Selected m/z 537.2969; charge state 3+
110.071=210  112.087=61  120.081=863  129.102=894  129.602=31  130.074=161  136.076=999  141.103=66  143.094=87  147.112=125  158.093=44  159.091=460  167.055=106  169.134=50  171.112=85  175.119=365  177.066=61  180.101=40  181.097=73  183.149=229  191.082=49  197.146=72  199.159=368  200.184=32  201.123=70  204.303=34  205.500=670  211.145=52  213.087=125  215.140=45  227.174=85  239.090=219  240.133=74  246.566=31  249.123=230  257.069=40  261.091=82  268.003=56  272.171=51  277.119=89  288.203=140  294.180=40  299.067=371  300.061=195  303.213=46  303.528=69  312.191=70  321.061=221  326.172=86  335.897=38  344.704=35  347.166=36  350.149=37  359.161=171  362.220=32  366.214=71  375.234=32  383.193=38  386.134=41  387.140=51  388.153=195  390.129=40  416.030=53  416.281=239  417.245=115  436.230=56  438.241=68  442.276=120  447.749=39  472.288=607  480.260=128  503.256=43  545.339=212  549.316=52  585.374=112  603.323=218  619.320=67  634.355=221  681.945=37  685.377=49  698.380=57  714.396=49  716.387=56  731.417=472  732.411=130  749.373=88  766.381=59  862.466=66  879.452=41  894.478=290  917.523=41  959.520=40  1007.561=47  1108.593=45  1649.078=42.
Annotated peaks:
112.087 immonium R-NH3
120.081 immonium F
129.102 y1-H2O+
136.076 immonium Y
147.112 y1+
159.091 immonium W
249.123 a2+
277.119 b2+
294.180 internal PTI-H2O
303.213 y2+
312.191 internal PTI
366.214 y5++
447.749 y6++
545.339 y4+
603.323 b5+
698.380 b6-H2O+
714.396 y5-NH3+
716.387 b6+
731.417 y5+
879.452 b7+
894.478 y6+
1007.561 y7+
Top candidate: FEKPTIYWEIRK
Est. probability: 99%
Modified residues: none; Monoisotopic mass: 1608.8664 Da; Matched intensity: 40%; Bond coverage: 7 of 11; Observed mass: 1608.869 Da; Residues whose order the peaks leave open: F1-E2, K3-T5, E9-I10

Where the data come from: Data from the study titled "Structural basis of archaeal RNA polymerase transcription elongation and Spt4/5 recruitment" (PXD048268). Species of origin: Pyrococcus furiosus. Conditions of this sample: material: His-tag affinity eluate from cell lysate; genotype: His-tagged rpoD (RNA polymerase subunit D); treatment: pulldown bait: His-tagged RNA polymerase; time: 12 hours growth; medium: half-strength SME with yeast extract, peptone, pyruvate; setting: 95 °C, anaerobic. Protease for the digest: trypsin. Instrument used: Q Exactive HF.